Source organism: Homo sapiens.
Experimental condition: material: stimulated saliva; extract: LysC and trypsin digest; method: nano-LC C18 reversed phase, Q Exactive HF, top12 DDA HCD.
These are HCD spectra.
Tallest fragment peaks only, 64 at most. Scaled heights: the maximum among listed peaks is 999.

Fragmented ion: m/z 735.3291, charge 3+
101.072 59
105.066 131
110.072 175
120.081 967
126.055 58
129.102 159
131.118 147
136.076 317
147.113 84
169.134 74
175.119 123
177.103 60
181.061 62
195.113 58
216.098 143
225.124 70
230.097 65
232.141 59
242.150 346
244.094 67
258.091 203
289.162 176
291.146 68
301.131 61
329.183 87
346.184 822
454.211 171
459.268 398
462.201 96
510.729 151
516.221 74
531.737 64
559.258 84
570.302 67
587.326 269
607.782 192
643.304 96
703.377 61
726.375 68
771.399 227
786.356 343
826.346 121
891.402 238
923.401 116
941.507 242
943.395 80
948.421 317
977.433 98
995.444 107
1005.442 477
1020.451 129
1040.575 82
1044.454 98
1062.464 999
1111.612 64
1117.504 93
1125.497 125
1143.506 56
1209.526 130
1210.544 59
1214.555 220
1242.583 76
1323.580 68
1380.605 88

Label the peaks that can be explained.
mz,ion
232.141,y2
289.162,y3
346.184,y4
891.402,y9
948.421,y10
1005.442,y11
1062.464,y12
531.737,y12^2+
1209.526,y13
1323.580,y15
1380.605,y16
242.150,b2
329.183,b3
995.444,b11
1044.454,y12-H2O
225.124,b2-NH3
643.304,b7-H2O
977.433,b11-H2O
1125.497,b12-NH3
216.098,int. QS
101.072,immonium Q
120.081,immonium F
136.076,immonium Y

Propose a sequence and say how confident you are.
LQSSSASYGGGFGGGSC(+57.02)QLGGGRG
Estimated probability: 90%
Alternative assignments: none close

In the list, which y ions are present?
y2, y3, y4, y9, y10, y11, y12, y13, y15 and y16.

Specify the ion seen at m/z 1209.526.
At m/z 1209.526 the ion is y13, which denotes the last 13 residues (FGGGSCQLGGGRG), charge 1+.

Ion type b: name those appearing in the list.
b2, b3 and b11.